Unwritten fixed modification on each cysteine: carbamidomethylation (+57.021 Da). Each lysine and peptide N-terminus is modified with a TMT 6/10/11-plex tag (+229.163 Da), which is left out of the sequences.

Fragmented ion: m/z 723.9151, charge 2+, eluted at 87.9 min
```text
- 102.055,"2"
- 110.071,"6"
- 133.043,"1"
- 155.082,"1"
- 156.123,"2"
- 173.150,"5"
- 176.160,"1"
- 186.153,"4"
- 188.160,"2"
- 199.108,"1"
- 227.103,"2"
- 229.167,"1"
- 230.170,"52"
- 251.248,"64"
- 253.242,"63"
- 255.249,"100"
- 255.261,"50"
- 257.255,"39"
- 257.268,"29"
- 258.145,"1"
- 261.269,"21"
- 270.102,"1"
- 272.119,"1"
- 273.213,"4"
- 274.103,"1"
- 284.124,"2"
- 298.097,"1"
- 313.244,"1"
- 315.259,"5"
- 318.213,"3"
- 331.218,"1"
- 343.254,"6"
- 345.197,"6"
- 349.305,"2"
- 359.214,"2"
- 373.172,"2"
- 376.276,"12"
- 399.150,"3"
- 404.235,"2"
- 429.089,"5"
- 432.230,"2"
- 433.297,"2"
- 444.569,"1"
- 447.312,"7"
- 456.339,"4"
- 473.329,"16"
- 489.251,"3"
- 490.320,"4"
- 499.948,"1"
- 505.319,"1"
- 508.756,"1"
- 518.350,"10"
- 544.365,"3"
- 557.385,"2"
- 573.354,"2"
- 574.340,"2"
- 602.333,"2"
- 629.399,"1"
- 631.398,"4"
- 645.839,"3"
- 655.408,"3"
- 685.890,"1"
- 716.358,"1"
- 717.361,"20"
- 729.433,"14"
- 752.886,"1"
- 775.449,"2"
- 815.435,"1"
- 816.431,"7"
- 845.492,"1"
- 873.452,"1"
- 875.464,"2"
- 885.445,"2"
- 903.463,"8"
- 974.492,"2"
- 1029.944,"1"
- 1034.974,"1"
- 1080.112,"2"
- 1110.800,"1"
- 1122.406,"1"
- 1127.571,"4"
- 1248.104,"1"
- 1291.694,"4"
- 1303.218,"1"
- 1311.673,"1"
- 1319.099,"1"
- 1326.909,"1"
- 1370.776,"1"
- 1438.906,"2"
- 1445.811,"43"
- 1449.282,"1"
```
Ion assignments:
| m/z | ion |
|---|---|
| 230.170 | tag ion |
| 345.197 | b1 |
| 376.276 | y1 |
| 404.235 | a2 |
| 432.230 | b2 |
| 473.329 | y2 |
| 489.251 | b3 |
| 544.365 | y3 |
| 574.340 | a4 |
| 602.333 | b4 |
| 631.398 | y4 |
| 717.361 | b5 |
| 816.431 | b6 |
| 845.492 | y6 |
| 875.464 | a7 |
| 885.445 | b7-H2O |
| 903.463 | b7 |
| 974.492 | b8 |
Matches:
- DSGLDVSAPK (0.90)
Elemental formula: C57[13C]8H109N13[15N]2O21 | Monoisotopic mass: 1445.8132 Da | Share of listed intensity explained: 21% | Bonds covered: 9 of 9 | Protein: von Willebrand factor A domain-containing protein 8 (A0A3Q2E0A9) | Position in protein: 1447-1456 | Protein's organism: Cyprinodon variegatus | Observed mass: 1445.816 Da

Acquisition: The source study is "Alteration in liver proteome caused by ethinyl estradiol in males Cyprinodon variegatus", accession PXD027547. This sample is of Cyprinodon variegatus origin. The sample: run type: fraction series; material: liver; sex: male; TMT mix: 5 ethinyl estradiol 100 ng/L pools and 5 solvent control (DMSO) pools; time: 7 days exposure. The enzyme used for digestion was trypsin. Instrument: LTQ Orbitrap Elite.